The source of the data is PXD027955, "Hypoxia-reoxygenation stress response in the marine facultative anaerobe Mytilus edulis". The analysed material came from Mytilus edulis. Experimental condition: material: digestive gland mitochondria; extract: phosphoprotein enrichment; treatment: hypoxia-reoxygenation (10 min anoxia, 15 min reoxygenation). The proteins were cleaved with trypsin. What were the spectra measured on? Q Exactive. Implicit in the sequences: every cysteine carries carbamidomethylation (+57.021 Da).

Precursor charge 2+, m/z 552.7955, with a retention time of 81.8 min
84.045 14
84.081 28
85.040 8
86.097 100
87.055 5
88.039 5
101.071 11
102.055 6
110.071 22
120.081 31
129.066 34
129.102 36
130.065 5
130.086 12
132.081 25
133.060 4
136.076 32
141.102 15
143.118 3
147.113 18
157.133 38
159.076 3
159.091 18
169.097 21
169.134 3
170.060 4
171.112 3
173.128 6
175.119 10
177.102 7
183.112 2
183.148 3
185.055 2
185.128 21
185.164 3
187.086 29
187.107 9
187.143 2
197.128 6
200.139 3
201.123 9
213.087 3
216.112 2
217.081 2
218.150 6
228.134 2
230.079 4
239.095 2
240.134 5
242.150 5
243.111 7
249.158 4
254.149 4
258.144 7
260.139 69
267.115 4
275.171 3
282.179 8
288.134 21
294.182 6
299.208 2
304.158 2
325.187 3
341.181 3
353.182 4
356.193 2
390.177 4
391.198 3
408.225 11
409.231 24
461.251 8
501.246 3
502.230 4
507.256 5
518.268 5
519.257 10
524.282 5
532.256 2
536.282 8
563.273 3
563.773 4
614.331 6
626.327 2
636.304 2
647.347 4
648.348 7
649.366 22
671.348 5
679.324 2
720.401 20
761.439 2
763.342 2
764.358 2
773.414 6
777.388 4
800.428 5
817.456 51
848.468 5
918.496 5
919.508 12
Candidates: {"TWPAIQNFK": "99%"}
Chemical formula: C53H77N13O13; Precursor mass error: +0.1 ppm; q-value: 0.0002; From protein: Sulfide:quinone oxidoreductase, mitochondrial (MEDL_8867, A0A8S3QE95); Precursor neutral mass: 1103.576 Da; Residues whose order the peaks leave open: T1-W2
Annotated peaks:
m/z 84.045: immonium Q-NH3
m/z 84.081: immonium K-NH3
m/z 86.097: immonium L/I
m/z 87.055: immonium N
m/z 101.071: immonium Q
m/z 120.081: immonium F
m/z 129.102: y1-H2O
m/z 130.086: y1-NH3
m/z 141.102: PA-CO internal
m/z 147.113: y1
m/z 157.133: AI-CO internal
m/z 159.091: immonium W
m/z 169.097: PA internal
m/z 185.128: AI internal
m/z 242.150: IQ internal
m/z 243.111: QN internal
m/z 260.139: a2
m/z 282.179: PAI internal
m/z 288.134: b2
m/z 294.182: y2
m/z 325.187: y5++
m/z 356.193: IQN internal
m/z 390.177: QNF internal
m/z 391.198: y3-NH3
m/z 408.225: y3
m/z 409.231: y7++
m/z 518.268: y4-H2O
m/z 519.257: y4-NH3
m/z 524.282: PAIQN internal
m/z 536.282: y4
m/z 649.366: y5
m/z 671.348: PAIQNF internal
m/z 720.401: y6
m/z 800.428: y7-NH3
m/z 817.456: y7